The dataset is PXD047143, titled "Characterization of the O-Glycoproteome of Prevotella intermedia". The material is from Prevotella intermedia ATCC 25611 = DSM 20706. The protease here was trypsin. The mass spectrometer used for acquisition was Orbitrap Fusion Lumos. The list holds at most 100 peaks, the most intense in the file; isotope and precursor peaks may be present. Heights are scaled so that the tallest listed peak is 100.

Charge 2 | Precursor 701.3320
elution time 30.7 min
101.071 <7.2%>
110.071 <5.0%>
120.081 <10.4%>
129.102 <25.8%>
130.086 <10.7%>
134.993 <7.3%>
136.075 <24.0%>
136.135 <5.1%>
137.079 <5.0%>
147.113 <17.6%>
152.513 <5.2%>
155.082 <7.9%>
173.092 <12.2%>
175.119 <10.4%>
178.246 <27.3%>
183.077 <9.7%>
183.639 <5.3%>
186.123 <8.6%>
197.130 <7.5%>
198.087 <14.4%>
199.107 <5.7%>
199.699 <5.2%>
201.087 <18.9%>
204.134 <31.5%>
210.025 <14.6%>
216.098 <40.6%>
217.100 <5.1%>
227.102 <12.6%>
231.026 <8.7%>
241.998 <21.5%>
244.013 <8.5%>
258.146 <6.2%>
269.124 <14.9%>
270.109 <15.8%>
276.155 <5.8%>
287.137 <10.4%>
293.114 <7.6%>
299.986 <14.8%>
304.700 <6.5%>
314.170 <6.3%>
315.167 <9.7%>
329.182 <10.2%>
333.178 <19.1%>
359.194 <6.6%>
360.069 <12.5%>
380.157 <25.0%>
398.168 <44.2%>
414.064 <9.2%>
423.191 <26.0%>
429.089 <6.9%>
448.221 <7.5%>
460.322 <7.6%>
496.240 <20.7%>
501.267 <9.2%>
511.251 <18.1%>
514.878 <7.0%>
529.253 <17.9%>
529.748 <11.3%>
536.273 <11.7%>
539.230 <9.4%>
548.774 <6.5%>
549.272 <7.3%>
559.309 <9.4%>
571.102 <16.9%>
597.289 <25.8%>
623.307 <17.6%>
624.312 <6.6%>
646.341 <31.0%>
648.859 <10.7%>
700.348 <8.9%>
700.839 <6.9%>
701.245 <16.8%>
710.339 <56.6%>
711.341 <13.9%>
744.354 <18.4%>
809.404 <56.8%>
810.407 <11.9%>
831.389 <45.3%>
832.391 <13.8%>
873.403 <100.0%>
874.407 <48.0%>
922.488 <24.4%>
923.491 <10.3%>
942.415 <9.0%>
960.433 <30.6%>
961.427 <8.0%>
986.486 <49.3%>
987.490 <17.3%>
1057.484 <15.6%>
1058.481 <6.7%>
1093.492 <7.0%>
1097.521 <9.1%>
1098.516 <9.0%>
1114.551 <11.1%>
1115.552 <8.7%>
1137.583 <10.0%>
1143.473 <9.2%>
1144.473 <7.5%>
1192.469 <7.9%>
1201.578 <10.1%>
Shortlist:
#1 EASQLYSSLM[Oxidation]EK (near certain, 99%)
Precursor error: +0.1 ppm | Matched intensity: 53% | Cleavages seen: 10 of 11
Annotated peaks: 873.403 y7, 809.404 y7-CH4SO, 710.339 y6, 986.486 y8, 874.407 y7 iso1, 398.168 b4-H2O, 646.341 y6-CH4SO, 423.191 y3, 129.102 y1-H2O, 922.488 y8-CH4SO, 136.075 imm Y, 201.087 b2, 511.251 b5-H2O, 147.113 y1, 623.307 y5, 987.490 y8 iso1, 270.109 b3-H2O, 269.124 internal ASQ-H2O, 711.341 y6 iso1, 173.092 a2, 810.407 y7-CH4SO iso1, 536.273 y4, 1114.551 y9, 130.086 y1-NH3, 287.137 internal ASQ, 923.491 y8-CH4SO iso1, 329.182 internal SQL, 1201.578 y10, 1137.583 y10-CH4SO, 183.077 b2-H2O, 559.309 y5-CH4SO, 1097.521 y9-NH3, 1098.516 y9-NH3 iso1, 1115.552 y9 iso1, 549.272 y9-H2O 2+ iso1, 101.071 imm Q, 624.312 y5 iso1, 359.194 y3-CH4SO, 548.774 y9-H2O 2+, 258.146 y2-H2O, 276.155 y2, 137.079 imm Y iso1